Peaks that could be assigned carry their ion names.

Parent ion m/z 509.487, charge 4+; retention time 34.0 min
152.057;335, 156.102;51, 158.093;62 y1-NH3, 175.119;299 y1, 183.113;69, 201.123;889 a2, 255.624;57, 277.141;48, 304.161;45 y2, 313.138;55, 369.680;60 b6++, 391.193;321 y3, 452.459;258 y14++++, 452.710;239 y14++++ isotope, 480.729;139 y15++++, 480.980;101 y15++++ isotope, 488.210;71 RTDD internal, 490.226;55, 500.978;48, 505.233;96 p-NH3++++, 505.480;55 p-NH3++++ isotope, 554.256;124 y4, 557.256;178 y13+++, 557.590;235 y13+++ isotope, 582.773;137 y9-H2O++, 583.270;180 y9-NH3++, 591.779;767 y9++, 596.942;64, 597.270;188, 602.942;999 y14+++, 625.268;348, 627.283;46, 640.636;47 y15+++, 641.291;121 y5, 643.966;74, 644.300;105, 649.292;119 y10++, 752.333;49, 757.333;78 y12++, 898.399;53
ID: DLHRTDDQREQSYSER
Certainty: confident, 99%
Modified residues: none | Molecular formula: C81H127N29O33 | Calculated monoisotopic mass: 2033.9151 Da | Matched intensity: 77% | Bond coverage: 11 of 15 | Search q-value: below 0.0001 | Species: Ruegeria pomeroyi

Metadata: Species in the dataset: Alteromonas macleodii and Ruegeria pomeroyi DSS-3. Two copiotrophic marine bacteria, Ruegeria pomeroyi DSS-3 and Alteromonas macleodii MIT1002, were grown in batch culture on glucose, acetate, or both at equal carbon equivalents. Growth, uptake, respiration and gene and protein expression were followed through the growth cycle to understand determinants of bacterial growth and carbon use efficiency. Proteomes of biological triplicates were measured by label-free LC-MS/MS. The sample was digested using trypsin. Data were collected on Orbitrap Fusion.